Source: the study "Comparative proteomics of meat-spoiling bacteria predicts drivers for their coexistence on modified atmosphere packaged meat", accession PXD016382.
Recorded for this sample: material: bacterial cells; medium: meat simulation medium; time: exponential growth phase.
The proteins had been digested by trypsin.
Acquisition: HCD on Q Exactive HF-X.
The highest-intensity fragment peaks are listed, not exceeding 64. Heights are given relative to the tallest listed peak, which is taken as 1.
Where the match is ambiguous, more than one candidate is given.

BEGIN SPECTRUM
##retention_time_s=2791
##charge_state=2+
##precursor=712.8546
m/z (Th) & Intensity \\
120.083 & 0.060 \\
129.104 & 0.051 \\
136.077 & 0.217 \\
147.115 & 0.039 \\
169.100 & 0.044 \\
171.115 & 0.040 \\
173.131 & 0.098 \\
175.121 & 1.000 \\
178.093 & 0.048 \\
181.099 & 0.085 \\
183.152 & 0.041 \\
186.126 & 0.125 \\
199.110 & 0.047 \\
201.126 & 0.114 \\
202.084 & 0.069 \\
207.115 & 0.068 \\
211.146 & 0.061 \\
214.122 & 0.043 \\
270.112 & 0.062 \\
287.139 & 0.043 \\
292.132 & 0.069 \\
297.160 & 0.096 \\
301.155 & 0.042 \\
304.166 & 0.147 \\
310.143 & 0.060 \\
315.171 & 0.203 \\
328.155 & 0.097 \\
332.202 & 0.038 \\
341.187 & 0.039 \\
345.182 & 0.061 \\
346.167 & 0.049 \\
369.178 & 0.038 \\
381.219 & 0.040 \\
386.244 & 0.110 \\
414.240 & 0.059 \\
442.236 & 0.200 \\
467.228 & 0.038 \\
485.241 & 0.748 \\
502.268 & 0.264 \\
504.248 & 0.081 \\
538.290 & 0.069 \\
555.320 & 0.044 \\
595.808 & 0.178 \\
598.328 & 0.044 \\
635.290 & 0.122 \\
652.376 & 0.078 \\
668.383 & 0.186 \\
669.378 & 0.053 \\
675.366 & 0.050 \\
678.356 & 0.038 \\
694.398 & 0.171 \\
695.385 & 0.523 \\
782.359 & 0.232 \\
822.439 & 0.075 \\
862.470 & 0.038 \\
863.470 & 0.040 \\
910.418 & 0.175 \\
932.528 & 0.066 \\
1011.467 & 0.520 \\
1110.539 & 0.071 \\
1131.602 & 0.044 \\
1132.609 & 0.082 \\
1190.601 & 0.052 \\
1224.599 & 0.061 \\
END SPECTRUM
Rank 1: LSNVTQFMAEER
Confidence: 0.99
PTMs: none; Chemical formula: C60H97N17O21S; Mass error: +12.7 ppm; Share of listed intensity explained: 40%; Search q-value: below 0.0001; Observed mass: 1423.695 Da; Order taken from the database: L1-S2, A9-E10
What each peak is:
| m/z | ion |
|---|---|
| 175.12 | y1 |
| 304.17 | y2 |
| 504.25 | y4 |
| 635.29 | y5 |
| 782.36 | y6 |
| 910.42 | y7 |
| 1011.47 | y8 |
| 1110.54 | y9 |
| 201.13 | b2 |
| 315.17 | b3 |
| 414.24 | b4 |
| 287.14 | y2-NH3 |
| 297.16 | b3-H2O |
| 173.13 | a2 |
| 386.24 | a4 |
| 301.16 | internal SNV |
| 120.08 | immonium F |